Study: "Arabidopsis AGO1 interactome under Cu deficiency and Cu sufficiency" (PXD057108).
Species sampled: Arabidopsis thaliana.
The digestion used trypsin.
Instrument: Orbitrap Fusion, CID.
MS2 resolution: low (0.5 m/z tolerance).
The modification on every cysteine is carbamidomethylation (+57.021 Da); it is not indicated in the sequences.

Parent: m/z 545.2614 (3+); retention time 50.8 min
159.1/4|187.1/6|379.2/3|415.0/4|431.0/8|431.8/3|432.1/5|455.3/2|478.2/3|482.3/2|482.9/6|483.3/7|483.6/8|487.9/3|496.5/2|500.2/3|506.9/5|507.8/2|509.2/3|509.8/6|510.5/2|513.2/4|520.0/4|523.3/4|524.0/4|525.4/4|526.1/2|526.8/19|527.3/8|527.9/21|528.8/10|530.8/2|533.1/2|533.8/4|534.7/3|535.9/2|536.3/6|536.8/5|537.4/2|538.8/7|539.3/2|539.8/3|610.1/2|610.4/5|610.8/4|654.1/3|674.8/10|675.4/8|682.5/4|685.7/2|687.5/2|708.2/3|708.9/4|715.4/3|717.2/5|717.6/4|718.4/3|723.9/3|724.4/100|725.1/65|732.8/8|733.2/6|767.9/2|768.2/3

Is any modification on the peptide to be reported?
No reportable modification.

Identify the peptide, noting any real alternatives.
SVVEYFHETYGFR
Confidence: almost certain

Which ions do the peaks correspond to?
{"674.8": "y10++", "724.4": "y11++", "187.1": "b2", "415.0": "b4", "725.1": "b6"}

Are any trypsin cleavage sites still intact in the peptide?
None were missed.

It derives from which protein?
Protein argonaute 1 (AGO1, O04379), residues 460 to 472 (shared; other genes: 2).